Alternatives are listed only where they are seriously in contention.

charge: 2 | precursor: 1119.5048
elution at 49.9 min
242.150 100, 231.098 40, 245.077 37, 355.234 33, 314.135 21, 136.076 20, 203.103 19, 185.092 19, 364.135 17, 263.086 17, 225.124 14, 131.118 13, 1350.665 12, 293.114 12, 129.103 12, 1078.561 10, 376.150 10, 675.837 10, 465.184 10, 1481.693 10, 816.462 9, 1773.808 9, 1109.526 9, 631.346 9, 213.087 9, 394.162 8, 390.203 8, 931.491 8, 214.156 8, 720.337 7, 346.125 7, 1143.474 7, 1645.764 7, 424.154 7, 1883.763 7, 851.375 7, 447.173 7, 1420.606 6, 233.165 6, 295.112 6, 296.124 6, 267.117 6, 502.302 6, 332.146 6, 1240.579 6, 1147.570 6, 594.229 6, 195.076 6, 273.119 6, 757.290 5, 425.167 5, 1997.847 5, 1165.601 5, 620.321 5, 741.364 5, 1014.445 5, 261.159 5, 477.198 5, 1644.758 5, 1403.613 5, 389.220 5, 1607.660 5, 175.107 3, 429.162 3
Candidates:
  IQIFEKGDFSGQMYETTED	99%
Bonds covered: 14 of 18
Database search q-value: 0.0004
Organism: Homo sapiens
Order taken from the database: I1-Q2, K6-G7, G11-Q12, E18-D19
Fragment ions: y2 +ED (263.09), y3 +T (364.14), y4 +T (465.18), y5 +E (594.23), y6 +Y (757.29), y14 (1607.66), y16 +FE (1883.76), b2 +IQ (242.15), b3 +I (355.23), b4 +F (502.30), b5 +E (631.35), b7 +KG (816.46), b8 +D (931.49), b9 +F (1078.56), b10 +S (1165.60), b12 +GQ (1350.67), b12(2+) (675.84), b13 +M (1481.69), b13(2+) (741.36), b14 +Y (1644.76), b15 +E (1773.81), y2-H2O (245.08), y3-H2O (346.13), y4-H2O (447.17), b2-NH3 (225.12), b10-H2O (1147.57), a2 (214.16), internal-TT-CO (175.11), internal-TT-H2O (185.09), internal-TT (203.10), internal-ET-H2O (213.09), internal-ET (231.10), internal-IF-CO (233.17), internal-IF (261.16), internal-MY-CO (267.12), internal-SGQ (273.12), internal-YE (293.11), internal-MY (295.11), internal-ETT-H2O (314.14), internal-ETT (332.15), internal-YET-H2O (376.15), internal-QIF (389.22), internal-IFE (390.20), internal-YET (394.16), internal-MYE (424.15), Imm-Y (136.08), b14 isotope (1645.76)

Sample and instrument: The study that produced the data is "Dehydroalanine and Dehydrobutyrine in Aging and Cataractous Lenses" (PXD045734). Species: Homo sapiens. The sample: material: lens fiber cells; extract: urea-insoluble fraction; lens region: outer nucleus. The digest was prepared with trypsin. How were the spectra acquired? On Q Exactive, using HCD.